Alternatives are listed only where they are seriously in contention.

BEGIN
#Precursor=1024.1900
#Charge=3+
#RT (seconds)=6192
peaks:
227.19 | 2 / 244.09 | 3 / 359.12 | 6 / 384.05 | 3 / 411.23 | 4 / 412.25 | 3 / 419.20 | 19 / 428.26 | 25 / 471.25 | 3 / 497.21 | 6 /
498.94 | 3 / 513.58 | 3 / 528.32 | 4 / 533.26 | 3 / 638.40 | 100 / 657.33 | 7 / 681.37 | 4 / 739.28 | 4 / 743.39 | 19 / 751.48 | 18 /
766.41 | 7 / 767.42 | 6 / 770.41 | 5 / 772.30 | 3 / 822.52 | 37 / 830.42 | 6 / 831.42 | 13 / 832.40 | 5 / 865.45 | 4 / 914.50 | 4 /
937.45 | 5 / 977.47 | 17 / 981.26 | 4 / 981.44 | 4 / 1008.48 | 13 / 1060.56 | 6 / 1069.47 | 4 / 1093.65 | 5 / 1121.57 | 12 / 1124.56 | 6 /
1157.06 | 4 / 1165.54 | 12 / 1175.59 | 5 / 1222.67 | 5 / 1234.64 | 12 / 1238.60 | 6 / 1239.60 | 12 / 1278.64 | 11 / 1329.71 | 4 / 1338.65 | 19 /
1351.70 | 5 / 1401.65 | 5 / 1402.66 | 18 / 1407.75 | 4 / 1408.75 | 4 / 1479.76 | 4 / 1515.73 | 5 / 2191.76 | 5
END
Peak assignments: 638.40 y6, 822.52 y8, 428.26 y4, 751.48 y7, 1008.48 b9, 1234.64 b11, 1121.57 b10, 359.12 DQD internal, 1093.65 y11, 1222.67 y12, 937.45 b8, 832.40 b15++, 1408.75 y14 isotope, 1407.75 y14, 411.23 y4-NH3, 244.09 DQ internal
Rank 1: KM(ox)TEFGNLALIDQDAGQEDGVAIPLPGVR
Chance of being right: 90%
Modified residues: oxidation on M2
Calculated monoisotopic mass: 3069.5441 Da
Precursor mass error: +1.3 ppm
Backbone bonds with an ion: 11 of 28
From protein: Periodic tryptophan protein 2 homolog (PWP2, Q15269)
Taxon: Homo sapiens
Observed mass: 3069.548 Da
Order taken from the database: K1-L8, D12-A15, G16-Q17, D19-V21, P24-L25, P26-R29

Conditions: The sample analysed here came from Homo sapiens. Proteolytic enzyme: trypsin. MS/MS fragmentation: HCD.